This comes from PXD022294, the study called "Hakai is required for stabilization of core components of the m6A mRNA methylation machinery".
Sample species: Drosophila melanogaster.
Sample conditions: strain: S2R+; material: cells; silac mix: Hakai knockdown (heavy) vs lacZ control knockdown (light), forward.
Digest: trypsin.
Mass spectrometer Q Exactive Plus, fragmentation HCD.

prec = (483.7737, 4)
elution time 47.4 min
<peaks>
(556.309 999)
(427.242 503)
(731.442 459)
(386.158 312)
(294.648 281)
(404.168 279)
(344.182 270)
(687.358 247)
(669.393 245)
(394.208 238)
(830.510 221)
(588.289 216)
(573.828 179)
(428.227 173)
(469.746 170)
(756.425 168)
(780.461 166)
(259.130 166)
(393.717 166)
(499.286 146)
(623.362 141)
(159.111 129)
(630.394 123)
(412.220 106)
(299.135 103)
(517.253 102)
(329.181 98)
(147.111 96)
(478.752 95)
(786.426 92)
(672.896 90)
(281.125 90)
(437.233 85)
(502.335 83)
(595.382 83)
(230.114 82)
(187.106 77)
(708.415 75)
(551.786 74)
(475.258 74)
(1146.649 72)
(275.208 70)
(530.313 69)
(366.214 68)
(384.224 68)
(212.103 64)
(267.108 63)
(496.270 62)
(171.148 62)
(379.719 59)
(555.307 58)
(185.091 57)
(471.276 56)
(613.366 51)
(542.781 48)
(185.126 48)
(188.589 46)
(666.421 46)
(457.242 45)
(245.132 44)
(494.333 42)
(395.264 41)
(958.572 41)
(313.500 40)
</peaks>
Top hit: HEHIAVVSTQVTQNLKK
Match confidence: 99%
Molecular formula: C84H142N26O26; Intensity explained: 57%; Backbone bonds with an ion: 14 of 16; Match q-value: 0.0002; From protein: Protein ROP (Rop, Q07327); Protein positions: 302-318; Protein's organism: Drosophila melanogaster; Neutral mass: 1931.066 Da; Residues the ladder does not order: H1-E2, N14-L15
Labelled peaks:
y1 147.111
y2 275.208
y4 502.335
y5 630.394
y6 731.442
y7 830.510
y8 958.572
y9++ 530.313
y10 1146.649
y10++ 573.828
y11++ 623.362
y12++ 672.896
y13++ 708.415
b2 267.108
b3 404.168
b4 517.253
b4++ 259.130
b5 588.289
b5++ 294.648
b6 687.358
b6++ 344.182
b7 786.426
b7++ 393.717
b8++ 437.233
b10++ 551.786
y5-NH3 613.366
y8-NH3++ 471.276
b3-H2O 386.158
b8-H2O++ 428.227
b9-H2O++ 478.752
b10-H2O++ 542.781
internal VS-CO 159.111
internal VS 187.106
internal TQ-H2O 212.103
internal TQ 230.114
internal TQV 329.181
internal QVTQ 457.242